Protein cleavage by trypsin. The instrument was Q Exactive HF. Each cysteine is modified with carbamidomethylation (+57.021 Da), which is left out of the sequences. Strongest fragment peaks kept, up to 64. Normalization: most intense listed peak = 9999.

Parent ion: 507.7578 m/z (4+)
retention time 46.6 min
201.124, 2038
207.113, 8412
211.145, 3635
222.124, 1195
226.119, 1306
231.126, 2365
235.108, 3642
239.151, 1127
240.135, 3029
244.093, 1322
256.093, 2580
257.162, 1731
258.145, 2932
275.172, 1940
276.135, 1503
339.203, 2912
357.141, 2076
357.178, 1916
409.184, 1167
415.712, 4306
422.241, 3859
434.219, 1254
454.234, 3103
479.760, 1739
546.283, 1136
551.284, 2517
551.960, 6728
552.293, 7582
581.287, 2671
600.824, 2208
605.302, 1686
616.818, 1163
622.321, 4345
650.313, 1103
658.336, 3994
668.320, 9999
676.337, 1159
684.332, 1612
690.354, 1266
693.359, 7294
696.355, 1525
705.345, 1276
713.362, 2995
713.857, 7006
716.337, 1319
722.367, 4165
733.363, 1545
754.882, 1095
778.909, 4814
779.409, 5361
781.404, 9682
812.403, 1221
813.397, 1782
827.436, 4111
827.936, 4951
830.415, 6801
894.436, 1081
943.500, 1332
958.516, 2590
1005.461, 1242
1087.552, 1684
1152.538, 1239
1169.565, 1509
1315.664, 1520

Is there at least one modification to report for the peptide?
No reportable modification.

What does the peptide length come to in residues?
A total of 18 residues.

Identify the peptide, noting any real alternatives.
- DASTPLQDLEKHAAEFQK [firm]

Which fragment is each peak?
int. PL 211.15; int. QD 244.09; b3-H2O 256.09; y2-H2O 257.16; y2-NH3 258.15; y2 275.17; int. FQ 276.14; int. PLQ 339.20; b4-H2O 357.14; int. LQD 357.18; int. HAAE 409.18; y7 2+ 415.71; y3 422.24; int. PLQD 454.23; y8 2+ 479.76; y4 551.28; y14 3+ 551.96; y14 3+ iso1 552.29; y10 2+ 600.82; y5 622.32; y11 2+ 658.34; y6-NH3 676.34; y6 693.36; int. PLQDLE 696.36; y12-H2O 2+ 713.36; y12-NH3 2+ 713.86; y12 2+ 722.37; y13 2+ 778.91; y13 2+ iso1 779.41; y7-H2O 812.40; y7-NH3 813.40; y14 2+ 827.44; y14 2+ iso1 827.94; y7 830.42; y8 958.52; y9 1087.55; y11 1315.66

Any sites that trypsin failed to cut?
1: after K11.

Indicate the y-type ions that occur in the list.
y2, y3, y4, y5, y6, y7, y8, y9, y10, y11, y12, y13 and y14.

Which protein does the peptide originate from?
Apolipophorin-3 (P80703), residues 24 to 41 (not unique: other genes encoding it, 1).

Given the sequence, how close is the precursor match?
Since the calculated m/z is 507.7563, the error works out to +3.0 ppm.